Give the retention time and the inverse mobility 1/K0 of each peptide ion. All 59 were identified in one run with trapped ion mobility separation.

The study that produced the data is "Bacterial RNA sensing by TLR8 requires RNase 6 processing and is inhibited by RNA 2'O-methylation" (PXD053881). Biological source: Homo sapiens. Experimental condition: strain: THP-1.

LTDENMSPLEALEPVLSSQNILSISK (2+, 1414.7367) RT 93.0 min; 1/K0 = 1.392
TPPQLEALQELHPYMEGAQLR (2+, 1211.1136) RT 77.9 min; 1/K0 = 1.352
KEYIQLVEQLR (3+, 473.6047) RT 55.8 min; 1/K0 = 0.782
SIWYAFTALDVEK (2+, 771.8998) RT 85.6 min; 1/K0 = 1.067
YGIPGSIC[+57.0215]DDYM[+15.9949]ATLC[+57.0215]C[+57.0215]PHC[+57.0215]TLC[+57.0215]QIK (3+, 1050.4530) RT 71.2 min; 1/K0 = 1.033
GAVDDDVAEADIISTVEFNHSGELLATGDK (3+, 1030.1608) RT 84.1 min; 1/K0 = 1.057
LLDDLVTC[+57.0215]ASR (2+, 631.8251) RT 56.2 min; 1/K0 = 0.921
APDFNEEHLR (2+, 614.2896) RT 21.5 min; 1/K0 = 0.913
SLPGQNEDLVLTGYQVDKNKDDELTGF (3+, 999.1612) RT 76.0 min; 1/K0 = 1.019
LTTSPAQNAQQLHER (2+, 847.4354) RT 16.4 min; 1/K0 = 1.064
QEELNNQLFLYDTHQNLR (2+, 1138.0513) RT 61.9 min; 1/K0 = 1.258
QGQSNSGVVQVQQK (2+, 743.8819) RT 9.5 min; 1/K0 = 0.978
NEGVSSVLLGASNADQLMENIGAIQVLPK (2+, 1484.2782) RT 92.1 min; 1/K0 = 1.432
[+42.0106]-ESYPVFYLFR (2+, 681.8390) RT 91.2 min; 1/K0 = 0.945
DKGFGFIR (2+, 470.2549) RT 36.3 min; 1/K0 = 0.819
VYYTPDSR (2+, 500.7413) RT 14.6 min; 1/K0 = 0.846
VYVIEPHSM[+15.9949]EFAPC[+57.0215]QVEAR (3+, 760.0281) RT 52.9 min; 1/K0 = 0.909
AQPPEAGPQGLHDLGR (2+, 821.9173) RT 30.4 min; 1/K0 = 1.022
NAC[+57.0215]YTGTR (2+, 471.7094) RT 6.1 min; 1/K0 = 0.799
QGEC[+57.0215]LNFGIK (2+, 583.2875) RT 45.8 min; 1/K0 = 0.888
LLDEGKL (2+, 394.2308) RT 31.1 min; 1/K0 = 0.753
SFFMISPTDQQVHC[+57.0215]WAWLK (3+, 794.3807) RT 85.3 min; 1/K0 = 0.918
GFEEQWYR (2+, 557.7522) RT 45.3 min; 1/K0 = 0.878
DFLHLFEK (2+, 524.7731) RT 74.2 min; 1/K0 = 0.856
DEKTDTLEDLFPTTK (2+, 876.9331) RT 69.1 min; 1/K0 = 1.086
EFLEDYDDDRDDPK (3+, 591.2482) RT 36.7 min; 1/K0 = 0.855
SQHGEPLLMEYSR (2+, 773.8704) RT 37.3 min; 1/K0 = 1.002
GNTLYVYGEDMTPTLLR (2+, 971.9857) RT 78.6 min; 1/K0 = 1.153
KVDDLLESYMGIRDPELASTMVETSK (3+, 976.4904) RT 80.9 min; 1/K0 = 1.069
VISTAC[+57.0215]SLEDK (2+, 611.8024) RT 21.2 min; 1/K0 = 0.912
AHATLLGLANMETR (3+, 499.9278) RT 53.5 min; 1/K0 = 0.734
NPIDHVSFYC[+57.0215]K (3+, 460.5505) RT 38.6 min; 1/K0 = 0.755
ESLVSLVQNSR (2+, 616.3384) RT 55.7 min; 1/K0 = 0.921
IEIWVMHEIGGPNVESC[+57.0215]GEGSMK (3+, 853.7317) RT 74.0 min; 1/K0 = 0.940
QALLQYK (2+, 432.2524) RT 24.5 min; 1/K0 = 0.808
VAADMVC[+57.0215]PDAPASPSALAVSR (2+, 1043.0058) RT 60.0 min; 1/K0 = 1.222
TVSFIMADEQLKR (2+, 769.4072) RT 50.4 min; 1/K0 = 1.058
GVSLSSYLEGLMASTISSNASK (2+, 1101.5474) RT 92.6 min; 1/K0 = 1.216
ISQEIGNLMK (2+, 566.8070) RT 43.5 min; 1/K0 = 0.875
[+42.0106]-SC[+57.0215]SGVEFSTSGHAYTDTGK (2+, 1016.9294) RT 34.0 min; 1/K0 = 1.195
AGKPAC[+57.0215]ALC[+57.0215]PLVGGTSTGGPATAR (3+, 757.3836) RT 41.7 min; 1/K0 = 0.924
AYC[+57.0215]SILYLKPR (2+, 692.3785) RT 48.1 min; 1/K0 = 1.049
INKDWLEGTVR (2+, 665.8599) RT 40.8 min; 1/K0 = 0.974
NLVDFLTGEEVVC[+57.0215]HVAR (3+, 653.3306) RT 81.6 min; 1/K0 = 0.911
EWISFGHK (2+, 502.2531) RT 37.2 min; 1/K0 = 0.823
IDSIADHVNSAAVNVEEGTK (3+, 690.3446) RT 49.7 min; 1/K0 = 0.866
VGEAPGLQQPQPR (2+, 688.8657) RT 22.8 min; 1/K0 = 0.955
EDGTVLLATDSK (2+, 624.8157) RT 32.6 min; 1/K0 = 0.903
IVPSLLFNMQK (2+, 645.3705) RT 74.2 min; 1/K0 = 0.965
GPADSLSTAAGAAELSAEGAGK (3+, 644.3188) RT 61.6 min; 1/K0 = 0.942
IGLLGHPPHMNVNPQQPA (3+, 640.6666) RT 51.9 min; 1/K0 = 0.815
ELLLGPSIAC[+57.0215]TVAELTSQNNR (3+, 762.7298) RT 91.0 min; 1/K0 = 0.958
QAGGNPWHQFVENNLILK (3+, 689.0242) RT 75.4 min; 1/K0 = 0.881
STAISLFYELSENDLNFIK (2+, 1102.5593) RT 93.5 min; 1/K0 = 1.222
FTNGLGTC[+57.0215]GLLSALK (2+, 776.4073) RT 76.4 min; 1/K0 = 1.039
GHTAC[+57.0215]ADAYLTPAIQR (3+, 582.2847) RT 36.7 min; 1/K0 = 0.831
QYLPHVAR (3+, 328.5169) RT 15.9 min; 1/K0 = 0.697
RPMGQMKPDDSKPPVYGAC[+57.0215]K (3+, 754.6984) RT 16.7 min; 1/K0 = 0.895
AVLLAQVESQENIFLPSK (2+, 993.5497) RT 82.3 min; 1/K0 = 1.197